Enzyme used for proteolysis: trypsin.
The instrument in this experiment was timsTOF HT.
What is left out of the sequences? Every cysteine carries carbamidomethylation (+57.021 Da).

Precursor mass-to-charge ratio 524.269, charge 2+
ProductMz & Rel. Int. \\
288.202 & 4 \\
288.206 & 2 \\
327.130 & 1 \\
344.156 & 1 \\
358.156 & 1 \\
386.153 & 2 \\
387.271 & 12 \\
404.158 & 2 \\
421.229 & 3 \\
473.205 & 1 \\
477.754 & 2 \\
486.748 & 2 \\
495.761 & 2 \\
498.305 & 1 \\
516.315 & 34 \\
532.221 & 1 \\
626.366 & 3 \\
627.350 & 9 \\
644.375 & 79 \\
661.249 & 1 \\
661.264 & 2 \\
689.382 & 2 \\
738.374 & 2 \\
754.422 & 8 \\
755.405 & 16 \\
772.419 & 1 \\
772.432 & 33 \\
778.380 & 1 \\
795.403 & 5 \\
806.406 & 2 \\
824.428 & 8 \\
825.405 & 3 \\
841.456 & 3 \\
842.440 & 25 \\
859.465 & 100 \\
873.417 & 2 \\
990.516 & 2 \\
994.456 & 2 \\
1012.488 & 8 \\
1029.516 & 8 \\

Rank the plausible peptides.
GMSQQEVLR
Certainty: 99%
Competing matches: none

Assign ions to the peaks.
288.20 y2, 387.27 y3, 516.32 y4, 644.38 y5, 772.43 y6, 859.47 y7, 990.52 y8, 495.76 y8 2+, 404.16 b4, 532.22 b5, 661.26 b6, 873.42 b8, 498.31 y4-H2O, 626.37 y5-H2O, 627.35 y5-NH3, 754.42 y6-H2O, 755.41 y6-NH3, 841.46 y7-H2O, 842.44 y7-NH3, 421.23 y7-H2O 2+, 486.75 y8-H2O 2+, 386.15 b4-H2O, 344.16 int. SQQ

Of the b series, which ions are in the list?
b4, b5, b6 and b8.